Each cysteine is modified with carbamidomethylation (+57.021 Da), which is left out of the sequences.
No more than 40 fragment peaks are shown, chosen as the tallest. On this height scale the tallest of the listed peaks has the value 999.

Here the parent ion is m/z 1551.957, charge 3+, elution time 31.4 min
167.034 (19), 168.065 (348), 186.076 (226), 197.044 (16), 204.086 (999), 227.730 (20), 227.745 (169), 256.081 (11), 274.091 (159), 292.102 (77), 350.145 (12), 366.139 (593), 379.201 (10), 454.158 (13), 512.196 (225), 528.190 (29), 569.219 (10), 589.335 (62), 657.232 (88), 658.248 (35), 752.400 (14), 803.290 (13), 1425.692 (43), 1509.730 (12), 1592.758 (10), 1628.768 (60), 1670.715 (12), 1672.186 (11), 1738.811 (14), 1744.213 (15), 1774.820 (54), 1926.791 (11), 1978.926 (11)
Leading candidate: NESLETYPLTMK with an N-glycan of about 3227 Da, composition not settled, taking the precursor as the M+1 isotope peak, probability 0.90
Observed mass: 4652.849 Da
Peak assignments:
y3 +TMK 379.201
y5 +PL 589.335
y6 +Y 752.400
HexNAc-2H2O oxonium 168.065
HexNAc-H2O oxonium 186.076
HexNAc oxonium 204.086
NeuAc-H2O oxonium 274.091
NeuAc oxonium 292.102
HexHexNAc oxonium 366.139
HexHexNAcFuc oxonium 512.196
Hex2HexNAc oxonium 528.190
HexHexNAcNeuAc oxonium 657.232
Y0 1425.692
Y1 1628.768
Y1+Fuc 1774.820

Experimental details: enzyme=trypsin. Fragmentation type: HCD.